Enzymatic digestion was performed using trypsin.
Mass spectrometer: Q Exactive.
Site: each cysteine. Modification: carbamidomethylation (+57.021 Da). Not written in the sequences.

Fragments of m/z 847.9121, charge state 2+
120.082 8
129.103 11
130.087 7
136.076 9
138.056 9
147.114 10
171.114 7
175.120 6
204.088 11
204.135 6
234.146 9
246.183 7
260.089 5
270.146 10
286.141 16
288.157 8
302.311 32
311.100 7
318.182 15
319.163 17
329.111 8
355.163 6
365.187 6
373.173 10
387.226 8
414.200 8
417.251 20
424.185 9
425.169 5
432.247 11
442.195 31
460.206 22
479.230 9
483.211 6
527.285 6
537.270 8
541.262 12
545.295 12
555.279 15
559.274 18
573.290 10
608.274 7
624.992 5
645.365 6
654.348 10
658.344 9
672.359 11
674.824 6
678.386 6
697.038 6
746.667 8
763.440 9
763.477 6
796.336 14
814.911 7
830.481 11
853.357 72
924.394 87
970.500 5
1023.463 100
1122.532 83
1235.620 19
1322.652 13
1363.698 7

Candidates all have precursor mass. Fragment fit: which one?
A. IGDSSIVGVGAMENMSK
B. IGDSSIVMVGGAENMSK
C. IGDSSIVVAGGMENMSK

Option C.

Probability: 99%
What each peak is: 129.103 y1-H2O, 130.087 y1-NH3, 147.114 y1, 171.114 b2, 234.146 y2, 260.089 int. GDS, 270.146 int. SSI-H2O, 286.141 b3, 288.157 int. SSI, 355.163 b4-H2O, 365.187 y3, 373.173 b4, 387.226 int. SSIV, 442.195 b5-H2O, 460.206 b5, 479.230 y4, 545.295 a6, 555.279 b6-H2O, 573.290 b6, 608.274 y5, 654.348 b7-H2O, 672.359 b7, 796.336 y7, 853.357 y8, 924.394 y9, 1023.463 y10, 1122.532 y11, 1235.620 y12, 1322.652 y13